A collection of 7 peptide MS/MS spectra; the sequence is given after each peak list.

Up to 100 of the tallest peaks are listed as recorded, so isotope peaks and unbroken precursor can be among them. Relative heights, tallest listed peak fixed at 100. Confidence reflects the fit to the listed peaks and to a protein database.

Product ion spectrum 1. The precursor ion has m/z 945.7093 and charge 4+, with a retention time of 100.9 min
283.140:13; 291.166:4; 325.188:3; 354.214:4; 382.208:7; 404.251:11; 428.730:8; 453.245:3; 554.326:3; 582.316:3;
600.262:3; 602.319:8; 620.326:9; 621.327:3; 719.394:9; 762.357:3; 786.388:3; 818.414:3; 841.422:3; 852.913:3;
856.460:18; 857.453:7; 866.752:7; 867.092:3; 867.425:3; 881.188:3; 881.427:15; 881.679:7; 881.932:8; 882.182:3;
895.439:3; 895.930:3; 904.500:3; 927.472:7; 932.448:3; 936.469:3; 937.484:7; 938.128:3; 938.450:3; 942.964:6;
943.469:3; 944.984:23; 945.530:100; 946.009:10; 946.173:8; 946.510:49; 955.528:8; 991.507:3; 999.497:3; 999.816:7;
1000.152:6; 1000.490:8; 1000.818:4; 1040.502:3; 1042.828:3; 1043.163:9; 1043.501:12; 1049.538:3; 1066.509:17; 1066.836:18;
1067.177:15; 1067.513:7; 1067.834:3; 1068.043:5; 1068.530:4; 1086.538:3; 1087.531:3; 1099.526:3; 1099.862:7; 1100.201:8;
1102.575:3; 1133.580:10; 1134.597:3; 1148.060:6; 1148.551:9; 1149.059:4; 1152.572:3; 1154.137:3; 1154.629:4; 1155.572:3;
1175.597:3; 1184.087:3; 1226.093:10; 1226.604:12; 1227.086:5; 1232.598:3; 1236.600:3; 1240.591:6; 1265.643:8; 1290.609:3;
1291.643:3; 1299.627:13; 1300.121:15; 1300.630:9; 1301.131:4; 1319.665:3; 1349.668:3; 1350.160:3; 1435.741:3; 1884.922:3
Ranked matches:
- SLGPQVAEGENVFGVC[Carbamidomethyl]HIFASFNDTFVHVTDLSGK with an M+1 precursor 0.85
Peaks accounted for: 283.140 is int(GPQ) | 291.166 is y3 | 325.188 is int(PQV) | 382.208 is int(GPQV) | 404.251 is y4 | 428.730 is y8 2+ | 554.326 is a6 | 582.316 is b6 | 602.319 is y11 2+ | 620.326 is y6 | 621.327 is y6 isotope | 719.394 is y7 | 856.460 is y8 | 866.752 is y23 3+ | 867.092 is y23 3+ isotope | 867.425 is y23 3+ 2nd isotope | 942.964 is y17 2+ | 943.469 is y17 2+ isotope | 955.528 is y9 | 999.497 is y18 2+ | 999.816 is y27 3+ | 1000.152 is y27 3+ isotope | 1000.490 is y27 3+ 2nd isotope | 1000.818 is y27 3+ 3rd isotope | 1042.828 is y28 3+ | 1043.163 is y28 3+ isotope | 1043.501 is y28 3+ 2nd isotope | 1066.509 is y29 3+ | 1066.836 is y29 3+ isotope | 1067.177 is y29 3+ 2nd isotope | 1067.513 is y29 3+ 3rd isotope | 1068.043 is y19 2+ | 1099.526 is y30 3+ | 1099.862 is y30 3+ isotope | 1100.201 is y30 3+ 2nd isotope | 1102.575 is y10 | 1148.060 is y20 2+ | 1226.093 is y22 2+ | 1226.604 is y22 2+ isotope | 1290.609 is y23-H2O 2+ | 1299.627 is y23 2+ | 1300.121 is y23 2+ isotope | 1300.630 is y23 2+ 2nd isotope | 1301.131 is y23 2+ 3rd isotope | 1884.922 is y17

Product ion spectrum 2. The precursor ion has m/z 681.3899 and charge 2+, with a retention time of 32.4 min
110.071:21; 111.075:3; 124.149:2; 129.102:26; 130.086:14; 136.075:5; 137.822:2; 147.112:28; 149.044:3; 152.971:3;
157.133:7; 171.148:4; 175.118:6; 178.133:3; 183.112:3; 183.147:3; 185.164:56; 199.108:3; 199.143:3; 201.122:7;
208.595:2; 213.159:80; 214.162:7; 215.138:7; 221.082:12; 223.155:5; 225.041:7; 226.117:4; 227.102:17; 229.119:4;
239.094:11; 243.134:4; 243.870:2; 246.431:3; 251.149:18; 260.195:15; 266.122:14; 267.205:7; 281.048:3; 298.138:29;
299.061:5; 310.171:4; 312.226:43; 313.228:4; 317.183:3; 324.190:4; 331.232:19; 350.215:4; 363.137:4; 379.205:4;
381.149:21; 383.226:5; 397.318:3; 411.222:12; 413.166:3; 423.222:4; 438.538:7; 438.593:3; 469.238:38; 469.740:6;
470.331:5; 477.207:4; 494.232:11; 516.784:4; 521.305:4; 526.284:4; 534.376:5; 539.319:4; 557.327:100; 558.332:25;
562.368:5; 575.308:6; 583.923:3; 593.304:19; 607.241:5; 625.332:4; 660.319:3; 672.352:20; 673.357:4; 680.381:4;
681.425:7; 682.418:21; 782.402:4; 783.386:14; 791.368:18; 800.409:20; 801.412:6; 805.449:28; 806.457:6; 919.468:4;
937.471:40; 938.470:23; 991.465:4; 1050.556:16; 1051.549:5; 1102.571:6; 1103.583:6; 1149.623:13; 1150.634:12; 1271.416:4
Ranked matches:
- IVVIHQDPEALK 0.99
Peaks accounted for: 110.071 is H immonium | 111.075 is H immonium isotope | 129.102 is y1-H2O | 130.086 is y1-NH3 | 147.112 is y1 | 171.148 is int(VV-CO) | 185.164 is a2 | 199.108 is int(PE-CO) | 199.143 is int(VV) | 213.159 is b2 | 214.162 is b2 isotope | 223.155 is int(IH-CO) | 227.102 is int(PE) | 251.149 is int(IH) | 260.195 is y2 | 266.122 is int(HQ) | 298.138 is int(PEA) | 312.226 is b3 | 313.228 is b3 isotope | 331.232 is y3 | 350.215 is int(VIH) | 379.205 is int(IHQ) | 381.149 is int(HQD) | 411.222 is int(PEAL) | 413.166 is int(DPEA) | 469.238 is y8 2+ | 469.740 is y8 2+ isotope | 494.232 is int(IHQD) | 534.376 is a5 | 539.319 is y5-H2O | 557.327 is y5 | 558.332 is y5 isotope | 562.368 is b5 | 575.308 is y10 2+ | 672.352 is y6 | 673.357 is y6 isotope | 782.402 is y7-H2O | 783.386 is y7-NH3 | 800.409 is y7 | 801.412 is y7 isotope | 805.449 is b7 | 806.457 is b7 isotope | 919.468 is y8-H2O | 937.471 is y8 | 938.470 is y8 isotope | 1050.556 is y9 | 1149.623 is y10 | 1150.634 is y10 isotope

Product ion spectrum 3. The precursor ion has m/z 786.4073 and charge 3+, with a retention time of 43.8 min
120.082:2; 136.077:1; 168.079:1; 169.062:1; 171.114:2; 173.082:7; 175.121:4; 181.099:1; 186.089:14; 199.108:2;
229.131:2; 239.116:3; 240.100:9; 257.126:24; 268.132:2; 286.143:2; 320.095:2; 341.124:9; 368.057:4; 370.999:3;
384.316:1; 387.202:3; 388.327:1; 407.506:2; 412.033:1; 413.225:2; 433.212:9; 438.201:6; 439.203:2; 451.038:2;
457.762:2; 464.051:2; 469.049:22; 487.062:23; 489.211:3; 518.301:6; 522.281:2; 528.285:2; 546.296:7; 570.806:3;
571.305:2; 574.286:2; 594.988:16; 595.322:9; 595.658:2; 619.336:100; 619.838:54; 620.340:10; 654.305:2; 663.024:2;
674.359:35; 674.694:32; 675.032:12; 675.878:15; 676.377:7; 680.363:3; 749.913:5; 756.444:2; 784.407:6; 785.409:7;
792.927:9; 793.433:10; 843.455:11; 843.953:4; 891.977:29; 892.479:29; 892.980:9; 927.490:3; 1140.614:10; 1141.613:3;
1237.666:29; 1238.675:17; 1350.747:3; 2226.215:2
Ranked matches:
- [Carbamyl]-M[Oxidation]KQGAPTSFLPPEASQLKPDR 0.98
Peaks accounted for: 120.082 is F immonium | 171.114 is int(PT-CO) | 175.121 is y1 | 181.099 is int(PT-H2O) | 186.089 is int(QG) | 199.108 is int(PT) | 257.126 is int(QGA) | 268.132 is int(PTS-H2O) | 286.143 is int(PTS) | 387.202 is y3 | 433.212 is int(PTSF) | 457.762 is y8 2+ | 522.281 is y9 2+ | 546.296 is int(PTSFL) | 570.806 is y10 2+ | 571.305 is y10 2+ isotope | 619.336 is y11 2+ | 619.838 is y11 2+ isotope | 620.340 is y11 2+ 2nd isotope | 654.305 is b6-H2O | 675.878 is y12 2+ | 676.377 is y12 2+ isotope | 680.363 is y19 3+ | 756.444 is y6 | 784.407 is y14-NH3 2+ | 792.927 is y14 2+ | 793.433 is y14 2+ isotope | 843.455 is y15 2+ | 843.953 is y15 2+ isotope | 891.977 is y16 2+ | 892.479 is y16 2+ isotope | 892.980 is y16 2+ 2nd isotope | 927.490 is y17 2+ | 1140.614 is y10 | 1141.613 is y10 isotope | 1237.666 is y11 | 1238.675 is y11 isotope | 1350.747 is y12

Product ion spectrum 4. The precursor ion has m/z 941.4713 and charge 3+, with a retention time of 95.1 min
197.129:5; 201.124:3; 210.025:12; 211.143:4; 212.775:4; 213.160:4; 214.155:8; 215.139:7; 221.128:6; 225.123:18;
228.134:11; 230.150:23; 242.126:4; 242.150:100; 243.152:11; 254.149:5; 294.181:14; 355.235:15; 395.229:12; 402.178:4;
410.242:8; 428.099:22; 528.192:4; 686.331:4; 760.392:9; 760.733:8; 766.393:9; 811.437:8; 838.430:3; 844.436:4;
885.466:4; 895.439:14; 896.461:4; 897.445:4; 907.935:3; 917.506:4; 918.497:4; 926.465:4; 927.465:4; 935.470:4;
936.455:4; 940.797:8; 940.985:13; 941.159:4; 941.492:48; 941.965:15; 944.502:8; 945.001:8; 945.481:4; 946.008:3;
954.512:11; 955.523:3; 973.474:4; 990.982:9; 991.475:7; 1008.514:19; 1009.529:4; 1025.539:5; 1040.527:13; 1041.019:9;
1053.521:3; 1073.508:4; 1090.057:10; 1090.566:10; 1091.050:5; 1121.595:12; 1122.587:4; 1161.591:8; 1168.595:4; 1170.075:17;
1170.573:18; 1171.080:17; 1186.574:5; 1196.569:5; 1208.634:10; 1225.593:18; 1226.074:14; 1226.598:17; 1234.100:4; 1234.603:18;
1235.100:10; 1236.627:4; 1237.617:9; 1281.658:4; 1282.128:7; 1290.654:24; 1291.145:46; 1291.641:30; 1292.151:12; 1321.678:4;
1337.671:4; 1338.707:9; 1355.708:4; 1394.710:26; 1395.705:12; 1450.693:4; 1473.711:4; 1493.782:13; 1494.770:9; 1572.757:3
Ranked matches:
- LQIQ[Deamidated]C[Carbamidomethyl]VVEDDKVGTDLLEEEITKF 0.90
- LQIQC[Carbamidomethyl]VVEDDKVGTDLLEEEITKF with an M+1 precursor 0.10
Either deamidation, or the instrument picked a heavier isotope.
Peaks accounted for, taking the likeliest candidate: 197.129 is int(IT-H2O) | 214.155 is a2 | 215.139 is int(IT) | 225.123 is b2-NH3 | 230.150 is int(TK) | 242.150 is b2 | 243.152 is b2 isotope | 294.181 is y2 | 355.235 is b3 | 395.229 is y3 | 766.393 is y6 | 811.437 is y14 2+ | 895.439 is y7 | 907.935 is b16 2+ | 926.465 is y16 2+ | 935.470 is prec-H2O 3+ | 990.982 is y17 2+ | 1008.514 is y8 | 1040.527 is y18 2+ | 1090.057 is y19 2+ | 1090.566 is y19 2+ isotope | 1121.595 is y9 | 1170.075 is y20 2+ | 1170.573 is y20 2+ isotope | 1171.080 is y20 2+ 2nd isotope | 1225.593 is y21-H2O 2+ | 1226.074 is y21-NH3 2+ | 1234.603 is y21 2+ | 1235.100 is y21 2+ isotope | 1236.627 is y10 | 1282.128 is y22-H2O 2+ | 1291.145 is y22 2+ | 1291.641 is y22 2+ isotope | 1292.151 is y22 2+ 2nd isotope | 1337.671 is y11 | 1394.710 is y12 | 1395.705 is y12 isotope | 1493.782 is y13

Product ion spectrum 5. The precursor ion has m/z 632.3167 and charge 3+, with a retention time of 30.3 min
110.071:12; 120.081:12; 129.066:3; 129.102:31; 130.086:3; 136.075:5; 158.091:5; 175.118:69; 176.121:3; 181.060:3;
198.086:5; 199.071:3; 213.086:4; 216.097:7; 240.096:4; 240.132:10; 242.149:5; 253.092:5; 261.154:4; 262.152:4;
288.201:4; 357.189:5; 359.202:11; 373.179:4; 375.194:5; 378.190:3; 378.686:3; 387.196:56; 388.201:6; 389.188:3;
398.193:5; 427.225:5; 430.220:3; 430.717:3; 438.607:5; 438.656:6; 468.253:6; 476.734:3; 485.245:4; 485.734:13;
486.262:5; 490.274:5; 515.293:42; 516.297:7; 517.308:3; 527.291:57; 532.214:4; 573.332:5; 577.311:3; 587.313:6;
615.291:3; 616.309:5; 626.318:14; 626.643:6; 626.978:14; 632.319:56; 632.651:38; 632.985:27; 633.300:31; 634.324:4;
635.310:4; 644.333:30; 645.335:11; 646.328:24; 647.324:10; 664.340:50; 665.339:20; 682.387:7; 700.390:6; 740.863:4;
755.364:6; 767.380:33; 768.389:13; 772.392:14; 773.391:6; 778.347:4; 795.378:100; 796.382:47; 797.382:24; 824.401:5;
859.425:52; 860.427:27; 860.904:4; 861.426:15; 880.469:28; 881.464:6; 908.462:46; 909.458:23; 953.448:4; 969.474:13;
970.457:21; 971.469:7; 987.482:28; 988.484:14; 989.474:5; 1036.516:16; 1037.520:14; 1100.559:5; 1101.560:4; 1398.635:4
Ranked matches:
- RYGISSMIQSQEKPDR 0.99
Peaks accounted for: 136.075 is Y immonium | 158.091 is y1-NH3 | 175.118 is y1 | 176.121 is y1 isotope | 198.086 is int(QS-H2O) | 213.086 is int(PD) | 216.097 is int(QS) | 242.149 is int(IQ) | 378.190 is y6-NH3 2+ | 387.196 is y3 | 388.201 is y3 isotope | 389.188 is b7-H2O 2+ | 398.193 is b7 2+ | 430.220 is y7 2+ | 485.245 is y8-H2O 2+ | 485.734 is y8-NH3 2+ | 490.274 is b4 | 515.293 is y4 | 516.297 is y4 isotope | 577.311 is b5 | 616.309 is y10 2+ | 626.318 is b11 2+ | 626.643 is prec-NH3 3+ | 626.978 is prec-NH3 3+ isotope | 632.319 is prec 3+ | 632.651 is prec 3+ isotope | 632.985 is prec 3+ 2nd isotope | 644.333 is y5 | 645.335 is y5 isotope | 646.328 is b6-H2O | 664.340 is b6 | 665.339 is b6 isotope | 755.364 is y6-NH3 | 767.380 is a7 | 768.389 is a7 isotope | 772.392 is y6 | 773.391 is y6 isotope | 778.347 is b7-NH3 | 795.378 is b7 | 796.382 is b7 isotope | 797.382 is b7 2nd isotope | 859.425 is y7 | 860.427 is y7 isotope | 860.904 is b15 2+ | 861.426 is y7 2nd isotope | 880.469 is a8 | 881.464 is a8 isotope | 908.462 is b8 | 909.458 is b8 isotope | 969.474 is y8-H2O | 970.457 is y8-NH3 | 987.482 is y8 | 988.484 is y8 isotope | 1036.516 is b9 | 1037.520 is b9 isotope | 1100.559 is y9 | 1101.560 is y9 isotope

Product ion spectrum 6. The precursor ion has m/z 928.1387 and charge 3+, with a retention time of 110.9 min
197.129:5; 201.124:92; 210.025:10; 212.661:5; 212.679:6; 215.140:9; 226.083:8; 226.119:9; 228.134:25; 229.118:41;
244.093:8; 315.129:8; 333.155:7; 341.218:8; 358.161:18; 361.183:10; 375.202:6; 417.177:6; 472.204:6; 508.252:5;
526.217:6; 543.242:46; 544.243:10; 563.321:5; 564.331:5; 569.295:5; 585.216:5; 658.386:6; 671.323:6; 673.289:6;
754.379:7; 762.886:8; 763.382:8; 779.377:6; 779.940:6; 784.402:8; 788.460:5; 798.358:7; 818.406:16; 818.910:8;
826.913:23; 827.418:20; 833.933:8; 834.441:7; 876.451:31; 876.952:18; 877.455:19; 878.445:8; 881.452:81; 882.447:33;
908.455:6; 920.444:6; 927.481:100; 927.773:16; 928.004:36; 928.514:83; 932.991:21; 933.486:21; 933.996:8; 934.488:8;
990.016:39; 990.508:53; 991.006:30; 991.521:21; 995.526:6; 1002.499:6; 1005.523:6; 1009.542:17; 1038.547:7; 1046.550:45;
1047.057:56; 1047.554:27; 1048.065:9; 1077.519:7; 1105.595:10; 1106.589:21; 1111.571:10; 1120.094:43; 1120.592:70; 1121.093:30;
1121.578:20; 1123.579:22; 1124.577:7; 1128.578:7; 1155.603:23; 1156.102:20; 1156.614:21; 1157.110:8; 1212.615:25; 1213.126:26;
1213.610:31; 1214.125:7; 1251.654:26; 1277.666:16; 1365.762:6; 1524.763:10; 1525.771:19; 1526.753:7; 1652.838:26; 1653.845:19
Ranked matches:
- DLENAFLNLVQC[Carbamidomethyl]IQNKPLYFADR with an M+1 precursor 0.90
Peaks accounted for: 201.124 is a2 | 226.083 is int(EN-H2O) | 228.134 is int(LN) | 229.118 is b2 | 244.093 is int(EN) | 315.129 is int(ENA) | 333.155 is int(NAF) | 341.218 is int(LNL) | 358.161 is b3 | 361.183 is y3 | 375.202 is int(FLN) | 472.204 is b4 | 508.252 is y4 | 526.217 is b5-NH3 | 543.242 is b5 | 544.243 is b5 isotope | 671.323 is y5 | 673.289 is b6-NH3 | 754.379 is y12-NH3 2+ | 762.886 is y12 2+ | 763.382 is y12 2+ isotope | 784.402 is y6 | 818.406 is y13-NH3 2+ | 818.910 is y13-NH3 2+ isotope | 826.913 is y13 2+ | 827.418 is y13 2+ isotope | 876.451 is y14 2+ | 876.952 is y14 2+ isotope | 877.455 is y14 2+ 2nd isotope | 881.452 is y7 | 882.447 is y7 isotope | 932.991 is y15 2+ | 933.486 is y15 2+ isotope | 990.016 is y16 2+ | 990.508 is b17-H2O 2+ | 991.006 is b17-H2O 2+ isotope | 1009.542 is y8 | 1046.550 is y17 2+ | 1047.057 is y17 2+ isotope | 1047.554 is y17 2+ 2nd isotope | 1105.595 is y9-H2O | 1106.589 is y9-H2O isotope | 1111.571 is b10-H2O | 1120.094 is y18 2+ | 1120.592 is y18 2+ isotope | 1121.093 is y18 2+ 2nd isotope | 1123.579 is y9 | 1124.577 is y9 isotope | 1128.578 is b19-H2O 2+ | 1155.603 is y19 2+ | 1156.102 is y19 2+ isotope | 1156.614 is y19 2+ 2nd isotope | 1157.110 is y19 2+ 3rd isotope | 1212.615 is y20 2+ | 1213.126 is y20 2+ isotope | 1251.654 is y10 | 1524.763 is y12 | 1525.771 is y12 isotope | 1652.838 is y13 | 1653.845 is y13 isotope

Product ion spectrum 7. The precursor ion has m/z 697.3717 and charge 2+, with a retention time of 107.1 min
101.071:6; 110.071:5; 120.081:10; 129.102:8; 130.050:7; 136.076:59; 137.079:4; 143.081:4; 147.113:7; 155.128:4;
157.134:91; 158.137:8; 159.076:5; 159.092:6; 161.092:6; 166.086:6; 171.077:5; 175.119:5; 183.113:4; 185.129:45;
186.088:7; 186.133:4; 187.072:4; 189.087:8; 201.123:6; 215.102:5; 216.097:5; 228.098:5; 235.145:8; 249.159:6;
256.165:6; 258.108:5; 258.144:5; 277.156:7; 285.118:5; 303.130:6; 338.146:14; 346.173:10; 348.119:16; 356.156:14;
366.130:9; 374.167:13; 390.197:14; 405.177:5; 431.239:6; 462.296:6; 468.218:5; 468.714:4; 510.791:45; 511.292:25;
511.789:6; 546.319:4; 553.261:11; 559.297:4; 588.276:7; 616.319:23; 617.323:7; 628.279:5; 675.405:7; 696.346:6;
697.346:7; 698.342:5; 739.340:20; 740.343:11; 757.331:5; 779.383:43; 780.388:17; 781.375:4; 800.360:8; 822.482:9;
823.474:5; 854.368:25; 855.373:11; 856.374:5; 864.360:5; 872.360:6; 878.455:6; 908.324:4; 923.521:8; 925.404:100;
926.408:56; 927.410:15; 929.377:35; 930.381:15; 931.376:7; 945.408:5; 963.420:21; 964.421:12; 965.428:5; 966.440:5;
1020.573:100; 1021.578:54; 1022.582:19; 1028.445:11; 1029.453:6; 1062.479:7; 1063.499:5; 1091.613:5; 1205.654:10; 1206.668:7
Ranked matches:
- RKAIADWYNEK 0.85
Peaks accounted for: 129.102 is y1-H2O | 136.076 is Y immonium | 137.079 is Y immonium isotope | 147.113 is y1 | 159.092 is W immonium | 256.165 is int(AIA) | 258.144 is y2-H2O | 390.197 is y3 | 553.261 is y4 | 739.340 is y5 | 740.343 is y5 isotope | 854.368 is y6 | 855.373 is y6 isotope | 856.374 is y6 2nd isotope | 925.404 is y7 | 926.408 is y7 isotope | 927.410 is y7 2nd isotope

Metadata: Sample organism: Homo sapiens. Ion dissociation was performed by HCD.